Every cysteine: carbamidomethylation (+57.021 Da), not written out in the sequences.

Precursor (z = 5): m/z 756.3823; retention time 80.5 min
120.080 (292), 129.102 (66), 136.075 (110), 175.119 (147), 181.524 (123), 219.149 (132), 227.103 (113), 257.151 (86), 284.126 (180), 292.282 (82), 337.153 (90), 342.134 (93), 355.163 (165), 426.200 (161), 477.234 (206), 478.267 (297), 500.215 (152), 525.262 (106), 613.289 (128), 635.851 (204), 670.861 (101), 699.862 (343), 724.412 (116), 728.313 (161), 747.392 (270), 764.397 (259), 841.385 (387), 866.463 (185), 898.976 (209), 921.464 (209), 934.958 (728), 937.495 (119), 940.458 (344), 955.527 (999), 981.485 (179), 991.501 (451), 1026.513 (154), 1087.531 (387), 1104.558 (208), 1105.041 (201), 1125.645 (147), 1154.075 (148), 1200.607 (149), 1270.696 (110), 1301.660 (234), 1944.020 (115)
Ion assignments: {"955.527": "y9", "478.267": "y9^2+", "1125.645": "y11 +AV", "670.861": "y13^2+ +SQ", "898.976": "y17^2+", "764.397": "b14^2+", "934.958": "b17^2+ +PED", "991.501": "b18^2+ +L", "1104.558": "b20^2+ +PE", "1154.075": "b21^2+ +V", "129.102": "y1-H2O", "219.149": "a2", "227.103": "int PE", "284.126": "int PAD", "342.134": "int PED", "120.080": "immonium F"}
Candidates, best first:
1. FVSNHVAGEFRPSVPEDLPEVMSQAVPADNSKPVK: 60%
Neutral mass: 3776.875 Da
Looks chimeric with: LPTLFVLDDAHDR, 2+, precursor 756.40. Ions: y1 175.119, y7 841.385, y8 940.458, y9 1087.531, y10 1200.607, y11 1301.660

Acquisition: This sample is of Toxoplasma gondii ME49 origin. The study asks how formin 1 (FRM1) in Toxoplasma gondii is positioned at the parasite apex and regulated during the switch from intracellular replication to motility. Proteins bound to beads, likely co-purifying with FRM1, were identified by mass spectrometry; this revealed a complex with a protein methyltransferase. The sample: strain: ME49; extract: in-gel tryptic digest. The sample was digested using trypsin. Data were collected on Orbitrap Eclipse.